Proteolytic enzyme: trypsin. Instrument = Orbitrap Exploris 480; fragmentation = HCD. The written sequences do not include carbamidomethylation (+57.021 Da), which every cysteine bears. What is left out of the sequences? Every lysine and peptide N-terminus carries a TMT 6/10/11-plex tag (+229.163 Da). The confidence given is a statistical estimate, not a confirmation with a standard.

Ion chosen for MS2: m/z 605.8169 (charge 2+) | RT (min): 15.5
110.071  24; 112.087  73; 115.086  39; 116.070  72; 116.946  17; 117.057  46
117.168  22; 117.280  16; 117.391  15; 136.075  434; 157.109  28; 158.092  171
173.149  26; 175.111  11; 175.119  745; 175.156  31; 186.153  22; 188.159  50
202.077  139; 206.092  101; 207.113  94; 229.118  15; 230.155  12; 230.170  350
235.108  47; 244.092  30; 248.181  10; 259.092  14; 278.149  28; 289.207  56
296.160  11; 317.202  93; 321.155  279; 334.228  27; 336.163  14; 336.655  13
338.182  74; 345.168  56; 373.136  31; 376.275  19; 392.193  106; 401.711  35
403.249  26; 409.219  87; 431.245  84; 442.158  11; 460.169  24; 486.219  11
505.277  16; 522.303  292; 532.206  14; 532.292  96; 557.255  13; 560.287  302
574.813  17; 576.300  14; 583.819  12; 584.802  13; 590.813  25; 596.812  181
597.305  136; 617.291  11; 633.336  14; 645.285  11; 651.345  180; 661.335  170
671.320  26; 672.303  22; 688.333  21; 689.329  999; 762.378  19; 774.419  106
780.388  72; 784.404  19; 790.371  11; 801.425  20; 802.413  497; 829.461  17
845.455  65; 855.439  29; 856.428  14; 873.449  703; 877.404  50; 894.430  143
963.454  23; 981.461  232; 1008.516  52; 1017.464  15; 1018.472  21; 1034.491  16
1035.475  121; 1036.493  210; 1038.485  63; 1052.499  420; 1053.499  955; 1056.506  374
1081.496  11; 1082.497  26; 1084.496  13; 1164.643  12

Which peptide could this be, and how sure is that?
SDQEIAYR (confident)

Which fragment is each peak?
175.119	y1
338.182	y2
409.219	y3
522.303	y4
651.345	y5
894.430	y7
317.202	b1
560.287	b3
689.329	b4
802.413	b5
873.449	b6
157.109	y1-H2O
158.092	y1-NH3
321.155	y2-NH3
392.193	y3-NH3
505.277	y4-NH3
633.336	y5-H2O
762.378	y6-NH3
877.404	y7-NH3
671.320	b4-H2O
672.303	b4-NH3
784.404	b5-H2O
855.439	b6-H2O
856.428	b6-NH3
289.207	a1
532.292	a3
661.335	a4
774.419	a5
845.455	a6
596.812	precursor-H2O^2
597.305	precursor-NH3^2
207.113	int(AY-CO)
235.108	int(AY)
244.092	int(DQ)
373.136	int(DQE)
486.219	int(DQEI)
112.087	R-NH3 immonium
136.075	Y immonium
230.170	tag ion

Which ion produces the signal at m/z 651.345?
m/z 651.345 is assigned as y5, that is, the last 5 residues (EIAYR), charge 1+.

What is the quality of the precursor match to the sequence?
Calculated m/z 605.8169 implies an error of 0.0 ppm.

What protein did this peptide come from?
Threonine synthase (EG352_11445, A0AAD0YW29, Chryseobacterium indologenes), residues 50 to 57.